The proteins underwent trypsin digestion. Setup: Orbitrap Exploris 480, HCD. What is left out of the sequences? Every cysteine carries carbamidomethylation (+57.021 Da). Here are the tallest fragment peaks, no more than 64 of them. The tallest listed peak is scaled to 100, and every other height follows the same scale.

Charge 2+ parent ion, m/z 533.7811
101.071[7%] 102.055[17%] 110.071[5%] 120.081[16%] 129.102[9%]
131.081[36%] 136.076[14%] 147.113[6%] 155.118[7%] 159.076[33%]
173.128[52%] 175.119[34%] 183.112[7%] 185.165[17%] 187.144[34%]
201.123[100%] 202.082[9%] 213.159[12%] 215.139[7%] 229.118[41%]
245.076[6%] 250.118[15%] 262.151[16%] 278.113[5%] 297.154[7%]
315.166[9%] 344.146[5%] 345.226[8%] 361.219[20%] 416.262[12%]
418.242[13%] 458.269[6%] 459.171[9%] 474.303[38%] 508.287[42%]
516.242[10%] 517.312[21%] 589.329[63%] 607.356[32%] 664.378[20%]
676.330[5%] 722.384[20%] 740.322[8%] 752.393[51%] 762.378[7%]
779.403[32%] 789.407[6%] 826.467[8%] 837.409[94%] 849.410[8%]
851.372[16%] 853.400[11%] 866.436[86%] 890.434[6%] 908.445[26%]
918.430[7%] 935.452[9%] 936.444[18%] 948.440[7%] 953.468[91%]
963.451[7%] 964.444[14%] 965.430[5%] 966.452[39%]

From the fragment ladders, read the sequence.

Neutral mass 1065.548 Da (precursor m/z 533.7811, 2+).

y ladder from the C-terminus, baseline water + proton = 19.018:
y1 175.119: +156.101 = R
y2 262.151: +87.032 = S
y3 361.219: +99.068 = V
y4 474.303: +113.084 = L/I
y5 589.329: +115.026 = D
y6 752.393: +163.064 = Y
y7 866.436: +114.043 = N
y8 953.468: +87.032 = S
Beyond the last y ion, up to the whole peptide (MH+): 113.09 = L/I

In the b series, reading runs from the N-terminus and begins at a proton (1.007):
b2 201.123: +200.116 = a mass that would fit L/I + S, or T + V
b3 315.166: +114.043 = N

With a calculated mass of 1065.545 Da, LSNYDLVSR is the matched peptide. Telling L from I takes more than these masses.

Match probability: 99%
Identified fragments:
m/z 175.119: y1
m/z 262.151: y2
m/z 361.219: y3
m/z 474.303: y4
m/z 589.329: y5
m/z 752.393: y6
m/z 866.436: y7
m/z 953.468: y8
m/z 201.123: b2
m/z 315.166: b3
m/z 849.410: y7-17
m/z 935.452: y8-18
m/z 936.444: y8-17
m/z 183.112: b2-18
m/z 297.154: b3-18
m/z 173.128: a2
m/z 185.165: int(LV-28)
m/z 202.082: int(SN)
m/z 213.159: int(LV)
m/z 250.118: int(NY-28)
m/z 278.113: int(NY)
m/z 136.076: Imm-Y
Another precursor seems to contribute: VEDDVGYLR, 2+, precursor 533.26. Ions: b2 229.118, b3 344.146, b4 459.171, y4 508.287, y5 607.356, y6 722.384, y7 837.409, y8 966.452